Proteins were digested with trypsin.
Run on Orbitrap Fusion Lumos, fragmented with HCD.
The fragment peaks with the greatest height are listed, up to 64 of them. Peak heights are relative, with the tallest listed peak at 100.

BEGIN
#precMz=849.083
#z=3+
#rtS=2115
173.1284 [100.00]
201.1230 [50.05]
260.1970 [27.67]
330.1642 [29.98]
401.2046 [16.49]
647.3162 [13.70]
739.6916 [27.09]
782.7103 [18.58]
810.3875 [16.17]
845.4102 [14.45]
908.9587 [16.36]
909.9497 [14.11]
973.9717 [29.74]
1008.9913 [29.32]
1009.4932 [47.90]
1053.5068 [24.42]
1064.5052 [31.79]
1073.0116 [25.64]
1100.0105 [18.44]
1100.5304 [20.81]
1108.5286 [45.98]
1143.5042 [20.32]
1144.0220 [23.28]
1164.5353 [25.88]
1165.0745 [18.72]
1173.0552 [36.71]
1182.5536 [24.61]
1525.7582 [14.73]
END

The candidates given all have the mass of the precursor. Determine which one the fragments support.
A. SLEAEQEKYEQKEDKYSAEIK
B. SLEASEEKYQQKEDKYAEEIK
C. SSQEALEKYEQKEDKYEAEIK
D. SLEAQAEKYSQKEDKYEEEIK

The answer is D, SLEAQAEKYSQKEDKYEEEIK. Matched b and y ions stand at 8 for A, 8 for B, 2 for C and 15 for D.

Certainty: 99%
Fragment matches: 173.1284 (a2), 201.1230 (b2), 1009.4932 (y16^2+ isotope), 1108.5286 (y18^2+), 1173.0552 (y19^2+), 1064.5052 (y17-17^2+), 330.1642 (b3), 1008.9913 (y16^2+), 260.1970 (y2), 1164.5353 (y9-18), 1073.0116 (y17^2+), 1182.5536 (y9), 1053.5068 (y8), 1143.5042 (b19^2+), 1100.0105 (y18-17^2+), 401.2046 (b4), 908.9587 (y14^2+), 810.3875 (y6), 1525.7582 (y12), 647.3162 (y5)